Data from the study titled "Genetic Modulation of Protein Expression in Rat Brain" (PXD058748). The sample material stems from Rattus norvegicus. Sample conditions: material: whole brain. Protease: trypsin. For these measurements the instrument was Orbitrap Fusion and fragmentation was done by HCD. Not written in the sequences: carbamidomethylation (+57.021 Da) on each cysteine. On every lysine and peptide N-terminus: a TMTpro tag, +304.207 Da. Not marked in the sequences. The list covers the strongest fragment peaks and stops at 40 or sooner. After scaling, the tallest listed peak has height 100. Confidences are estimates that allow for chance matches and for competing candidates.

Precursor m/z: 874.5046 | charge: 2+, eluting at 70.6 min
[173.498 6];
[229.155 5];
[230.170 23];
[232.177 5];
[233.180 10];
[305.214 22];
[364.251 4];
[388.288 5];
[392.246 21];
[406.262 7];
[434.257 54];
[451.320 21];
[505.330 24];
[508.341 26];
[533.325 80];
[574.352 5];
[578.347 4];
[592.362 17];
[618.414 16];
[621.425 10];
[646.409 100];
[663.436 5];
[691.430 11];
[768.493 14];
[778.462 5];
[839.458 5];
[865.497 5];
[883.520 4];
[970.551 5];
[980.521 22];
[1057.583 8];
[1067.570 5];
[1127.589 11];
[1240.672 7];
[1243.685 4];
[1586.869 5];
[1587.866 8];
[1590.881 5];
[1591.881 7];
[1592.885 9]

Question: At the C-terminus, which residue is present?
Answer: K (lysine).

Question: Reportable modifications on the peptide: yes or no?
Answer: No.

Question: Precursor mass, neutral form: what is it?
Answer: Result 1746.995 Da; calc: (m/z − 1.00728) × 2.

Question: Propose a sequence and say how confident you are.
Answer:
#1 SLSVSSDFLGK - confident, 99%

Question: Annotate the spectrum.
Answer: 451.32 = y1 | 508.34 = y2 | 621.43 = y3 | 768.49 = y4 | 883.52 = y5 | 970.55 = y6 | 1057.58 = y7 | 1243.69 = y9 | 392.25 = b1 | 505.33 = b2 | 592.36 = b3 | 691.43 = b4 | 778.46 = b5 | 865.50 = b6 | 980.52 = b7 | 1127.59 = b8 | 1240.67 = b9 | 574.35 = b3-18 | 364.25 = a1 | 663.44 = a4 | 305.21 = tag ion

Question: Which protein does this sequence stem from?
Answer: Coiled coil domain containing 88A (Ccdc88a, A0ABK0LW68), residues 1715 to 1725.

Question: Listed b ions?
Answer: b1, b2, b3, b4, b5, b6, b7, b8 and b9.